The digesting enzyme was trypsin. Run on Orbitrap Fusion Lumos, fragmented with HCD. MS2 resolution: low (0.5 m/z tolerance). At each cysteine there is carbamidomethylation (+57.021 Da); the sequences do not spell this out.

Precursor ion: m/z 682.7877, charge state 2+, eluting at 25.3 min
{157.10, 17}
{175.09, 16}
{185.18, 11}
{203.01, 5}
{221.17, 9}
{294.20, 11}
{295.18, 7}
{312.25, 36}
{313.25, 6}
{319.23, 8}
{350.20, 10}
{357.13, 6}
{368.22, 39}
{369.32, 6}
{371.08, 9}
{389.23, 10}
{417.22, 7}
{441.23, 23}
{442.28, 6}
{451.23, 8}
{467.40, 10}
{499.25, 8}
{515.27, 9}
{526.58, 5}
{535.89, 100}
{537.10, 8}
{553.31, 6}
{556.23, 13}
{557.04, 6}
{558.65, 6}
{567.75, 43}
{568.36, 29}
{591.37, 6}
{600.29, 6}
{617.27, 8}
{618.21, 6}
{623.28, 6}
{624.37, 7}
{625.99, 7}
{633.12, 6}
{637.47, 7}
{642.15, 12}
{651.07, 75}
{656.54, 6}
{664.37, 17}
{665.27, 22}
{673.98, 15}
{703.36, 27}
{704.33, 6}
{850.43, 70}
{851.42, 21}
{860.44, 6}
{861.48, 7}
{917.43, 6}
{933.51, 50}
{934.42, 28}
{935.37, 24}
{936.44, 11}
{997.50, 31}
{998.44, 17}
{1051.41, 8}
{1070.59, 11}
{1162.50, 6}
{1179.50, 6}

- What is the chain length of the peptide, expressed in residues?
  10 amino acid residues.

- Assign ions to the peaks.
  * 175.09 = y(1)+ +R
* 312.25 = y(2)+ +H
* 441.23 = y(3)+ +E
* 556.23 = y(4)+ +D
* 703.36 = y(5)+ +F
* 850.43 = y(6)+ +F
* 997.50 = y(7)+ +M(+15.99)
* 499.25 = y(7)++
* 567.75 = y(8)++ +H
* 368.22 = b(3)+ +TEH
* 515.27 = b(4)+ +M(+15.99)
* 157.10 = y(1)-H2O+
* 294.20 = y(2)-H2O+
* 623.28 = y(9)-H2O++
* 350.20 = b(3)-H2O+
* 203.01 = a(2)+
* 1162.50 = a(9)+
* 673.98 = precursor-H2O++
* 369.32 = b(3)+ isotope
* 442.28 = y(3)+ isotope
* 557.04 = y(4)+ isotope
* 704.33 = y(5)+ isotope
* 851.42 = y(6)+ isotope
* 998.44 = y(7)+ isotope

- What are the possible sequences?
  TEHM(+15.99)FFDEHR 99%

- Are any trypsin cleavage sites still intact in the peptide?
  Zero missed sites.

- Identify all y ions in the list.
  y1, y2, y3, y4, y5, y6, y7 and y8.

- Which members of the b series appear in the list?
  b3 and b4.